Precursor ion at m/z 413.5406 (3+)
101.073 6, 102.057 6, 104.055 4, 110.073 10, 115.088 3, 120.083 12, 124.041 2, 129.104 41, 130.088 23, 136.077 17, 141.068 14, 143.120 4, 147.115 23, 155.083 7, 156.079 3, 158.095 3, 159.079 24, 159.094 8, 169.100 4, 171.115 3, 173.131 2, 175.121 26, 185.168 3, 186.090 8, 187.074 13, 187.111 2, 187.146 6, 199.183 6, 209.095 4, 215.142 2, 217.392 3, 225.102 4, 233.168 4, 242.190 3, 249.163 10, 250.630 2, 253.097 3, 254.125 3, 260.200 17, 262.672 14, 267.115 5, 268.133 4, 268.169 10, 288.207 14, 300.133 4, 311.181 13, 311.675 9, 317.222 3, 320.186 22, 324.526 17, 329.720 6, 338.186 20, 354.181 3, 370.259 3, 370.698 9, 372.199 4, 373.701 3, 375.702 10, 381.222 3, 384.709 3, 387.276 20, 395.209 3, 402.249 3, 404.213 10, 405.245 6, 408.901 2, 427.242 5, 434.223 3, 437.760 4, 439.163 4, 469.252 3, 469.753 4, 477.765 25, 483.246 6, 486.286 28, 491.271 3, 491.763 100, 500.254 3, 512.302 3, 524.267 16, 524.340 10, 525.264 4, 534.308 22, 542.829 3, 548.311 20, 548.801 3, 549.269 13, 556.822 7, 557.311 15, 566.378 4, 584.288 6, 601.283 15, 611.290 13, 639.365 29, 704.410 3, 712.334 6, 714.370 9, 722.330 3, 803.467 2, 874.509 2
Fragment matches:
Imm-Q 101.073
Imm-E 102.057
Imm-Y 136.077
y1-NH3 158.095
Imm-W 159.094
y1 175.121
b4²⁺ 250.630
y3-NH3²⁺ 254.125
y2 338.186
b3-H2O 354.181
b4 500.254
y3 524.267
y5-NH3 722.330
Assignment: NKEQQSWYR
Est. probability: 0.90
Molecular formula: C54H79N17O17; Precursor mass error: +12.9 ppm; Share of listed intensity explained: 12%; Bond coverage: 4 of 8; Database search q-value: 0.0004; Neutral mass: 1237.600 Da; Residues whose order the peaks leave open: N1-Q4, Q5-S6

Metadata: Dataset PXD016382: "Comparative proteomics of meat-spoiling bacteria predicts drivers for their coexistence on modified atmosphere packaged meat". Experimental condition: material: bacterial cells; medium: meat simulation medium; time: exponential growth phase. Enzyme used for proteolysis: trypsin. Instrument = Q Exactive HF-X; fragmentation = HCD.